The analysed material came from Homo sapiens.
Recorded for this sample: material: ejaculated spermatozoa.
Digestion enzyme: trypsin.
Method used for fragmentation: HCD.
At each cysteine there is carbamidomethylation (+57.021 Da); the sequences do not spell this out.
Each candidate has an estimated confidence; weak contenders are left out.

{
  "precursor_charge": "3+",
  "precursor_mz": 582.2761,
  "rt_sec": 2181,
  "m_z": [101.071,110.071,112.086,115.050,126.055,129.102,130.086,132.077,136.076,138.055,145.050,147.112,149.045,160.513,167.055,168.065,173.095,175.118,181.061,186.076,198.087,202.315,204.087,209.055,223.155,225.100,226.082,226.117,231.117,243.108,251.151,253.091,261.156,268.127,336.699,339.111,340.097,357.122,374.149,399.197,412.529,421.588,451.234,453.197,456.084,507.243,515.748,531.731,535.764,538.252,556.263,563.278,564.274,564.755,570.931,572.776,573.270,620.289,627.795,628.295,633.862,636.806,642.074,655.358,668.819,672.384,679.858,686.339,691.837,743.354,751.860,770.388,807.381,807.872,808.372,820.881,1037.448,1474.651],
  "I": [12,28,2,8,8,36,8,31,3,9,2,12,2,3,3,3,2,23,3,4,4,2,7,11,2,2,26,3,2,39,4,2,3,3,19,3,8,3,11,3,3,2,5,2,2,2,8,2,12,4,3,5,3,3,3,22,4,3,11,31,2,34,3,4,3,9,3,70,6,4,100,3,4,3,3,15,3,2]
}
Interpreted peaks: y1 = 175.118, y5 = 672.384, y5^2+ = 336.699, y7^2+ = 451.234, y9^2+ = 572.776, y10^2+ = 636.806, y11^2+ = 686.339, y12^2+ = 751.860, b2 = 243.108, b3 = 374.149, y5-NH3 = 655.358, y6-NH3 = 770.388, y8-NH3^2+ = 507.243, y10-H2O^2+ = 627.795, y10-NH3^2+ = 628.295, y13-NH3^2+ = 807.381, b2-H2O = 225.100, b2-NH3 = 226.082, b3-NH3 = 357.122, int MV = 231.117, imm Q = 101.071, imm R-NH3 = 112.086
Putative IDs:
- NQMVQNENDNRVQR (firm)
Mods: none; Calculated mass: 1743.8071 Da; Precursor mass error: -0.3 ppm; Intensity explained: 57%; Bonds covered: 7 of 13; Protein match: Meiosis-specific nuclear structural protein 1 (MNS1, Q8NEH6); Protein positions: 40-53; Protein's organism: Homo sapiens